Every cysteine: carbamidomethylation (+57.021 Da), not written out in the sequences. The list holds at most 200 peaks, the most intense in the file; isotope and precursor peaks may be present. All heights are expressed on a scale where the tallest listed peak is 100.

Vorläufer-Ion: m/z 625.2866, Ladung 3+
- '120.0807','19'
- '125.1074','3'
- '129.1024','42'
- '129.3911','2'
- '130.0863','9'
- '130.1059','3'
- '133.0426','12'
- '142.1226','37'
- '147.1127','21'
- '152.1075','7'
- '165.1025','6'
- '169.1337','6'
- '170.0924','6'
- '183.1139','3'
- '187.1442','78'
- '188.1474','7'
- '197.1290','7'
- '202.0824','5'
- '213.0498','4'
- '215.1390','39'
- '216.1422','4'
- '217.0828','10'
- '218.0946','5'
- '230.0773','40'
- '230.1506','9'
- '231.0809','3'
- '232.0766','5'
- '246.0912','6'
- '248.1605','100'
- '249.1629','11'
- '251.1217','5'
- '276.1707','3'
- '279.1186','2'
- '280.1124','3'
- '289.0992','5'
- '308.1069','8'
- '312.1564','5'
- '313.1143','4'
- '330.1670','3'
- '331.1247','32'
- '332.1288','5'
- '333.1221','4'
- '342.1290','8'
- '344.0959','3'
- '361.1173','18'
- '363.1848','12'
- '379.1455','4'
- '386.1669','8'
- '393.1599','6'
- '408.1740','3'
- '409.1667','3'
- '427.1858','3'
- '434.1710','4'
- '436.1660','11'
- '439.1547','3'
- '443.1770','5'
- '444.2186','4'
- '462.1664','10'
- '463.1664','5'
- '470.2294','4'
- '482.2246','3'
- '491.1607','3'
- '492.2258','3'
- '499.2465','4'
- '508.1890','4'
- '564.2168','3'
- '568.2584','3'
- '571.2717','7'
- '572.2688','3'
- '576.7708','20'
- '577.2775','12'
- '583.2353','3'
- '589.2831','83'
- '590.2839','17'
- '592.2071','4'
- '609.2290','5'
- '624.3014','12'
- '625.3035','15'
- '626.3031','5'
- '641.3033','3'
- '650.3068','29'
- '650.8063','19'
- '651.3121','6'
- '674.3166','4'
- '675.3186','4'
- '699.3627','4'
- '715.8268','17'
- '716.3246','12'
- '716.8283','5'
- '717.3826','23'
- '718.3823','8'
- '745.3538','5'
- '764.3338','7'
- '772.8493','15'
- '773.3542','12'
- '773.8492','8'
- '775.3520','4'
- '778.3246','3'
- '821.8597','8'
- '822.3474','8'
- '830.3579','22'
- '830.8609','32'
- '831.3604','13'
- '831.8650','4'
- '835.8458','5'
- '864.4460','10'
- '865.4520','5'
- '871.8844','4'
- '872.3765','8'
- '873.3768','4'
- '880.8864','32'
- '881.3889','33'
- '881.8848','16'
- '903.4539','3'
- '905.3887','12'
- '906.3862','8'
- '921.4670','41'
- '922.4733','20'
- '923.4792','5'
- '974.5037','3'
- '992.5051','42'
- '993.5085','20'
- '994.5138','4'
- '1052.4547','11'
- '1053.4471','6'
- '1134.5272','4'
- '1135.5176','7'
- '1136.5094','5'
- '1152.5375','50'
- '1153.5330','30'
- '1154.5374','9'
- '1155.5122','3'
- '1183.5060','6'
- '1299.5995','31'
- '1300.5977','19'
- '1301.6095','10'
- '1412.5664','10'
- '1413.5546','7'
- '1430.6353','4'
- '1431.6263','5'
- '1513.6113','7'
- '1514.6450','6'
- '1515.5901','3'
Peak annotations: 120.0807 -> imm F; 129.1024 -> y(1)-H2O; 130.0863 -> y(1)-NH3; 130.1059 -> y(1)-H2O iso1; 133.0426 -> imm C(cam); 147.1127 -> y(1); 187.1442 -> a(2); 188.1474 -> a(2) iso1; 197.1290 -> b(2)-H2O; 202.0824 -> internal DN-CO; 215.1390 -> b(2); 216.1422 -> b(2) iso1; 217.0828 -> internal TD; 218.0946 -> internal NM-CO; 230.0773 -> internal DN; 230.1506 -> y(2)-H2O; 231.0809 -> internal DN iso1; 232.0766 -> internal CA; 246.0912 -> internal NM; 248.1605 -> y(2); 249.1629 -> y(2) iso1; 251.1217 -> internal MF-CO; 276.1707 -> internal FK; 279.1186 -> internal MF; 280.1124 -> internal FC-CO; 289.0992 -> internal CAG; 308.1069 -> internal FC; 312.1564 -> b(3)-H2O; 313.1143 -> internal TDN-H2O; 330.1670 -> b(3); 331.1247 -> internal TDN; 332.1288 -> internal TDN iso1; 342.1290 -> internal PED; 361.1173 -> internal DNM; 363.1848 -> y(3); 379.1455 -> internal FCA; 393.1599 -> internal NMF; 427.1858 -> b(4)-NH3; 436.1660 -> internal FCAG; 443.1770 -> internal PEDT; 462.1664 -> internal TDNM; 463.1664 -> internal TDNM iso1; 492.2258 -> y(4); 508.1890 -> internal DNMF; 568.2584 -> y(10)-NH3²⁺; 571.2717 -> y(5)-H2O; 576.7708 -> y(10)²⁺; 577.2775 -> y(10)²⁺ iso1; 589.2831 -> y(5); 590.2839 -> y(5) iso1; 641.3033 -> y(11)-H2O²⁺; 650.3068 -> y(11)²⁺; 650.8063 -> y(11)²⁺ iso1; 651.3121 -> y(11)²⁺ iso2; 699.3627 -> y(6)-H2O; 715.8268 -> y(12)²⁺; 716.3246 -> y(12)²⁺ iso1; 716.8283 -> y(12)²⁺ iso2; 717.3826 -> y(6); 718.3823 -> y(6) iso1; 764.3338 -> y(13)-NH3²⁺; 772.8493 -> y(13)²⁺; 773.3542 -> y(13)²⁺ iso1; 773.8492 -> y(13)²⁺ iso2; 830.3579 -> y(14)²⁺; 830.8609 -> y(14)²⁺ iso1; 831.3604 -> y(14)²⁺ iso2; 831.8650 -> y(14)²⁺ iso3; 864.4460 -> y(7); 865.4520 -> y(7) iso1; 871.8844 -> y(15)-H2O²⁺; 872.3765 -> y(15)-NH3²⁺; 880.8864 -> y(15)²⁺; 881.3889 -> y(15)²⁺ iso1; 881.8848 -> y(15)²⁺ iso2; 903.4539 -> y(8)-H2O; 921.4670 -> y(8); 922.4733 -> y(8) iso1; 923.4792 -> y(8) iso2; 974.5037 -> y(9)-H2O; 992.5051 -> y(9); 993.5085 -> y(9) iso1; 994.5138 -> y(9) iso2; 1134.5272 -> y(10)-H2O; 1135.5176 -> y(10)-NH3; 1152.5375 -> y(10); 1153.5330 -> y(10) iso1; 1154.5374 -> y(10) iso2; 1299.5995 -> y(11); 1300.5977 -> y(11) iso1; 1301.6095 -> y(11) iso2; 1430.6353 -> y(12); 1431.6263 -> y(12) iso1
Match: ITDNMFCAGFKPEDTK
Assignment confidence: very strong, 99%
Modified residues: only the fixed ones
Calculated monoisotopic mass: 1872.8386 Da
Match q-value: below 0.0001
Protein match: Prothrombin (f2, A0A8C4GZK5)
Protein positions: 537-552
Organism: Dicentrarchus labrax
Precursor neutral mass: 1872.838 Da

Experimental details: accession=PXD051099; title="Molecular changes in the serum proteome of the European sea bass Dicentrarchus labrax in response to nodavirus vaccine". Sample: Dicentrarchus labrax. The sample: material: blood serum. Digested with trypsin. What were the spectra measured on? Orbitrap Exploris 480.